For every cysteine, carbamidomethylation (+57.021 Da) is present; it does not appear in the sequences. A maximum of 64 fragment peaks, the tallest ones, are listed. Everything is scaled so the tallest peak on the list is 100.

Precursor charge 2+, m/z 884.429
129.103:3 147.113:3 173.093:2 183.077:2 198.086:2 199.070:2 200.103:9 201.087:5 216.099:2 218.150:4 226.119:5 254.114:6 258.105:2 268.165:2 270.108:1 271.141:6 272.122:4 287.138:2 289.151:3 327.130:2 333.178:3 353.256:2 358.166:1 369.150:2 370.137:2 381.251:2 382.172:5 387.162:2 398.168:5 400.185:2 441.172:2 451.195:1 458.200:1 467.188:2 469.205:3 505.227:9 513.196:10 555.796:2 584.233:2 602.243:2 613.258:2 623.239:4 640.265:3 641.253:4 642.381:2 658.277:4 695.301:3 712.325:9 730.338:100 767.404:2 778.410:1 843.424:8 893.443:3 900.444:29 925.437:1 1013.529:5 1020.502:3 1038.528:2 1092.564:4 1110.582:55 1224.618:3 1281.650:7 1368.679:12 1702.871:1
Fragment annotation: y7 730.338, y11 1110.582, y9 900.444, y14 1368.679, internal-PQGDD 513.196, y7-H2O 712.325, y5 505.227, internal-AQ 200.103, y8 843.424, y13 1281.650, internal-AAQ 271.141, b3-H2O 254.114, internal-PQ 226.119, internal-PQGD 398.168, b4-H2O 382.172, b2 201.087, y10 1013.529, y2 218.150, b7-NH3 641.253, b7 658.277, y11-H2O 1092.564, b3 272.122, y3 333.178, b5-H2O 469.205, y12 1224.618, y1 147.113, y1-H2O 129.103, b7-H2O 640.265, internal-PQGDDA 584.233, internal-PLG 268.165, b2-H2O 183.077, b4 400.185, internal-QSGN 387.162, y11(2+) 555.796, internal-QS 216.099, internal-AQS 287.138, a2 173.093, b11 1038.528, internal-PLGL 381.251, internal-QS-H2O 198.086, b10 925.437
Peptide matches:
- EAAQSGNPLGLPQGDDAK - very strong
Chemical formula: C73H118N22O29; Intensity explained: 88%; Bond coverage: 14 of 17; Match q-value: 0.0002; Source protein: Signal recognition particle protein (ffh, A0ABY3YXF2); Neutral mass: 1766.843 Da; Residues whose order the peaks leave open: E1-A2, P12-Q13, G14-D15

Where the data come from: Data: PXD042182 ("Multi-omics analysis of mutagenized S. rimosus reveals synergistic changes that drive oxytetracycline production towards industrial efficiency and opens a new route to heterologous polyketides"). The origin of the sample is Streptomyces rimosus subsp. rimosus. Experimental condition: material: cells. Peptides were generated by digestion with trypsin. The mass spectrometer was Q Exactive HF. Fragments with a clear isotope pattern were recalculated as singly charged ions.